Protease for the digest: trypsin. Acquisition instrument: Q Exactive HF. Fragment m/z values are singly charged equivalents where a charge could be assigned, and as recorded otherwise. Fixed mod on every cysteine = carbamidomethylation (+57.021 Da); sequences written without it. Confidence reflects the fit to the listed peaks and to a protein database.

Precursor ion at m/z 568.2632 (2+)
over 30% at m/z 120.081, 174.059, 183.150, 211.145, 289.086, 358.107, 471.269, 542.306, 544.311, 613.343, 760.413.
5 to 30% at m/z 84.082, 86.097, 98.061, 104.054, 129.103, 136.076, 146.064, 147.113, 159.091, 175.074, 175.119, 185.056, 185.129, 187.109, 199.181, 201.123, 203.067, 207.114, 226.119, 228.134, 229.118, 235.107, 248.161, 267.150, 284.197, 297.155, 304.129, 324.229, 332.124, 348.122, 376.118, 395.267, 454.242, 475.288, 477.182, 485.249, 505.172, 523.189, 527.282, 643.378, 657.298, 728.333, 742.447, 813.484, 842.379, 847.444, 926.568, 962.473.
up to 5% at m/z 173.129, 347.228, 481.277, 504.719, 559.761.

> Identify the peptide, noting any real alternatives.
(ac)-MDSFAAPQAR
Est. probability: 0.99

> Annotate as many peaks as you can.
104.05 (immonium M); 120.08 (immonium F); 146.06 (a1); 174.06 (b1); 175.07 (DS-28 internal); 175.12 (y1); 185.06 (DS-18 internal); 203.07 (DS internal); 207.11 (SF-28 internal); 226.12 (PQ internal); 235.11 (SF internal); 289.09 (b2); 297.16 (APQ internal); 348.12 (a3); 358.11 (b3-18); 376.12 (b3); 454.24 (y4-17); 471.27 (y4); 505.17 (b4-18); 523.19 (b4); 542.31 (y5); 613.34 (y6); 760.41 (y7); 847.44 (y8); 962.47 (y9)